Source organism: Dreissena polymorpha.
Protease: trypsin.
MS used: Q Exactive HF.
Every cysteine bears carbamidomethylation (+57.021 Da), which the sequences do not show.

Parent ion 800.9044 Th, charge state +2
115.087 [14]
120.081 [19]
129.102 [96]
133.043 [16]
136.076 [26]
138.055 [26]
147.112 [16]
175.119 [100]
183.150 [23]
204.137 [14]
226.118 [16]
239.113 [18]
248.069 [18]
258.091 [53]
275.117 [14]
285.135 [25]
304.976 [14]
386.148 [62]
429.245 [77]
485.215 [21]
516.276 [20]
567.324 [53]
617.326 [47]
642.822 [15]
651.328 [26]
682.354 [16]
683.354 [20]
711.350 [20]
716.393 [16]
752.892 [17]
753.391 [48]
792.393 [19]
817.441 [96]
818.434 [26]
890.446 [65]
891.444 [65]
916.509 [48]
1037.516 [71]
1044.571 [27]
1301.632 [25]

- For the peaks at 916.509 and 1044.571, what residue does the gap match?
  Here the gap is 128.062, a match for glutamine (Q) with its residue mass of 128.059.

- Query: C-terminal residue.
  Lysine, i.e. K.

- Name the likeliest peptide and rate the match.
  ADLPCQVTVTSPQGK (99%)

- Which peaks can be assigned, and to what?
  129.10 → y1-H2O
133.04 → immonium C(cam)
147.11 → y1
204.14 → y2
386.15 → int. PCQ
429.25 → y4
485.22 → int. PCQV
516.28 → y5
617.33 → y6
642.82 → y12-NH3++
651.33 → y12++
716.39 → y7
792.39 → prec-NH3++
817.44 → y8
916.51 → y9
1044.57 → y10
1301.63 → y12

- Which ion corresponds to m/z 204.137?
  Assignment for m/z 204.137: y2, i.e. the last 2 residues (GK), charge 1+.

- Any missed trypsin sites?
  Zero missed sites.